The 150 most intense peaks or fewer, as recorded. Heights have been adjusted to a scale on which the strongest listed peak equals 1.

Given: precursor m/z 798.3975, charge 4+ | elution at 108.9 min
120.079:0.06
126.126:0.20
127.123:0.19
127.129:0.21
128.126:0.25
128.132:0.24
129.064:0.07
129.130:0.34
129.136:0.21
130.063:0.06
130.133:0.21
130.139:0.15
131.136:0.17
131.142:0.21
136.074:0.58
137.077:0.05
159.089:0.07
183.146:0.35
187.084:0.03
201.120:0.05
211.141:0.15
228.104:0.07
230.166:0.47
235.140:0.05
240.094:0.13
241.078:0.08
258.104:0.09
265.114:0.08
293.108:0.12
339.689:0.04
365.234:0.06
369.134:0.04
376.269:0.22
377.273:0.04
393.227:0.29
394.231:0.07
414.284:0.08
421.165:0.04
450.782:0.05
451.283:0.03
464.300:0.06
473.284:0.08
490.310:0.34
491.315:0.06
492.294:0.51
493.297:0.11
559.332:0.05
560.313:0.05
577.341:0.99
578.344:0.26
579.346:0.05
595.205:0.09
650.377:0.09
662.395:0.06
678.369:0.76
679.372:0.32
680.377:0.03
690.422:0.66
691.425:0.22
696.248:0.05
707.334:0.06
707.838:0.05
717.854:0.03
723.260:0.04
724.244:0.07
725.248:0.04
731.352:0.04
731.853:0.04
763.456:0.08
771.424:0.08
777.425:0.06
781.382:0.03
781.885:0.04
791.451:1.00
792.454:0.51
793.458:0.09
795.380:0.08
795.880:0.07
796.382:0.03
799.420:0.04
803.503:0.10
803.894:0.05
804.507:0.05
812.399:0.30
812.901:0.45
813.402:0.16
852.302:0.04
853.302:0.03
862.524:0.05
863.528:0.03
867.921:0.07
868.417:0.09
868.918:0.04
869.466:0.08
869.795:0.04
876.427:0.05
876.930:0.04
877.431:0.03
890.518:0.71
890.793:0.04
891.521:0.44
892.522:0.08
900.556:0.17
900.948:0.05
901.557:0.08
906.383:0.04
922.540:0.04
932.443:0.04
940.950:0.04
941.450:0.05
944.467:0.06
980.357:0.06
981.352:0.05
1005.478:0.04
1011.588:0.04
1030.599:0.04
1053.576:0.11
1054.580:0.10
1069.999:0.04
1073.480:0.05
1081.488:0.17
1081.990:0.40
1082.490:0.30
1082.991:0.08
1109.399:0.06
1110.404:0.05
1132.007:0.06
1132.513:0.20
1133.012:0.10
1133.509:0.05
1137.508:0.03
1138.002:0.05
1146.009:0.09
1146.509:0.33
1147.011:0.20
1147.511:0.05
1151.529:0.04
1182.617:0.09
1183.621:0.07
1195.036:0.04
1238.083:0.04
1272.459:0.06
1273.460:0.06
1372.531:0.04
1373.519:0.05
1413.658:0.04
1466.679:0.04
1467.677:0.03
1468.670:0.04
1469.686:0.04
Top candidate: [TMT6plex]-YVWLVYEQEQPLSC[Carbamidomethyl]DEPILSNK[TMT6plex] and a sodium ion in place of a proton (+21.982 Da), position not fixed by the fragments - 0.90
Protein: Phosphatidylethanolamine-binding protein 1 (Pebp1, P70296) | Protein's organism: Mus musculus
Assigned peaks: 376.269 [y1 +K[TMT6plex]] | 490.310 [y2 +N] | 577.341 [y3 +S] | 690.422 [y4 +L] | 803.503 [y5 +I] | 900.556 [y6 +P] | 450.782 [y6++] | 1413.658 [y10] | 707.334 [y10++] | 812.399 [y12++ +PL] | 876.427 [y13++ +Q] | 940.950 [y14++ +E] | 393.227 [b1 +[TMT6plex]-Y] | 492.294 [b2 +V] | 678.369 [b3 +W] | 791.451 [b4 +L] | 890.518 [b5 +V] | 1053.576 [b6 +Y] | 1182.617 [b7 +E] | 473.284 [y2-NH3] | 559.332 [y3-H2O] | 560.313 [y3-NH3] | 1011.588 [y7-H2O] | 803.894 [y12-NH3++] | 867.921 [y13-NH3++] | 932.443 [y14-NH3++] | 365.234 [a1] | 464.300 [a2] | 650.377 [a3] | 763.456 [a4] | 862.524 [a5] | 183.146 [internal PL-CO] | 201.120 [internal LS] | 211.141 [internal PL] | 240.094 [internal EQ-H2O] | 258.104 [internal EQ] | 265.114 [internal YE-CO] | 293.108 [internal YE] | 421.165 [internal YEQ] | 595.205 [internal PLSC[Carbamidomethyl]D[Cation:Na]] | 724.244 [internal PLSC[Carbamidomethyl]D[Cation:Na]E] | 136.074 [immonium Y] | 159.089 [immonium W] | 230.166 [tag ion] | 126.126 [tag reporter] | 127.123 [tag reporter] | 127.129 [tag reporter] | 128.126 [tag reporter] | 128.132 [tag reporter] | 129.130 [tag reporter] | 129.136 [tag reporter] | 130.133 [tag reporter] | 130.139 [tag reporter] | 131.136 [tag reporter] | 131.142 [tag reporter] | 137.077 [immonium Y isotope] | 377.273 [y1 isotope] | 394.231 [b1 isotope] | 451.283 [y6++ isotope] | 491.315 [y2 isotope] | 493.297 [b2 isotope] | 578.344 [y3 isotope] | 579.346 [y3 2nd isotope] | 679.372 [b3 isotope] | 680.377 [b3 2nd isotope] | 691.425 [y4 isotope] | 707.838 [y10++ isotope] | 725.248 [internal PLSC[Carbamidomethyl]D[Cation:Na]E isotope] | 792.454 [b4 isotope] | 793.458 [b4 2nd isotope] | 804.507 [y5 isotope] | 812.901 [y12++ isotope] | 813.402 [y12++ 2nd isotope] | 863.528 [a5 isotope] | 868.417 [y13-NH3++ isotope] | 868.918 [y13-NH3++ 2nd isotope] | 876.930 [y13++ isotope] | 877.431 [y13++ 2nd isotope] | 891.521 [b5 isotope] | 892.522 [b5 2nd isotope] | 901.557 [y6 isotope] | 941.450 [y14++ isotope] | 1054.580 [b6 isotope] | 1183.621 [b7 isotope]

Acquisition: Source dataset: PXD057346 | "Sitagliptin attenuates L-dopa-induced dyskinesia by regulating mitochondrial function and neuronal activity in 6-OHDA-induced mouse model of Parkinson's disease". The specimen is from Mus musculus. Experimental condition: run type: fraction series; material: striatum; mixed conditions: vehicle + L-dopa and sitagliptin + L-dopa; fraction: fraction 03. Digest: trypsin. Fragmentation was carried out by HCD, with Orbitrap Exploris 240 as the instrument.